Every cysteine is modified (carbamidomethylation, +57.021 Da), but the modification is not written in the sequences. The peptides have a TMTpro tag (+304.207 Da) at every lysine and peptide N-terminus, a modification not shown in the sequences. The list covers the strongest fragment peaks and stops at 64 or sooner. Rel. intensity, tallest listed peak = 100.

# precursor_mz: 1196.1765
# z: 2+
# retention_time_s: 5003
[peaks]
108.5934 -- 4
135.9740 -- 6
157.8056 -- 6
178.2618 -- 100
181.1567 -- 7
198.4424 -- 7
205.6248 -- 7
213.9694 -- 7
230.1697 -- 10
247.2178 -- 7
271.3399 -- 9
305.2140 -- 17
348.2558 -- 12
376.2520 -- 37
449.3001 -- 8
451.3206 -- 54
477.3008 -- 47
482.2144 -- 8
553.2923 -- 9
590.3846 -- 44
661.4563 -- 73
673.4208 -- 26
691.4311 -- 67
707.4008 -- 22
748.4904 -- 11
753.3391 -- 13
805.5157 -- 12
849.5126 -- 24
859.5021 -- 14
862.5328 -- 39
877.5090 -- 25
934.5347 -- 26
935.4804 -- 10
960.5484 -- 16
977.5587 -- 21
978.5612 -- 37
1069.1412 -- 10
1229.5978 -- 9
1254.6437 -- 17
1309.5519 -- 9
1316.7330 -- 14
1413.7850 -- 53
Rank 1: ATLTWTPPLEDGGSPIK, probability 99%
Molecular formula: C97[13C]14H177N21[15N]4O32; Monoisotopic mass: 2390.3343 Da; Matched intensity: 71%; Bond coverage: 13 of 16; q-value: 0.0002; From protein: Titin (Ttn, A2ASS6); Position in protein: 22278-22294; Species: Mus musculus
Labelled peaks: cleaved tag = 305.21; a1 = 348.26; b1 = 376.25; a2 = 449.30; y1 = 451.32; b2 = 477.30; b3 = 590.38; y3 = 661.46; b4-H2O = 673.42; b4 = 691.43; y11++ = 707.40; y4 = 748.49; y5 = 805.52; a5 = 849.51; b5-H2O = 859.50; y6 = 862.53; b5 = 877.51; b6-H2O = 960.55; y7 = 977.56; b6 = 978.56; y10 = 1316.73; y11 = 1413.79

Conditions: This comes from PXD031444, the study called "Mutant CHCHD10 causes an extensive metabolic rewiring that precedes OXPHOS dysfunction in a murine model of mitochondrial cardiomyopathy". In terms of species, the sample is from Mus musculus. Sample details: material: heart. Cleavage enzyme: trypsin. Recorded with HCD fragmentation (instrument: Orbitrap Fusion Lumos).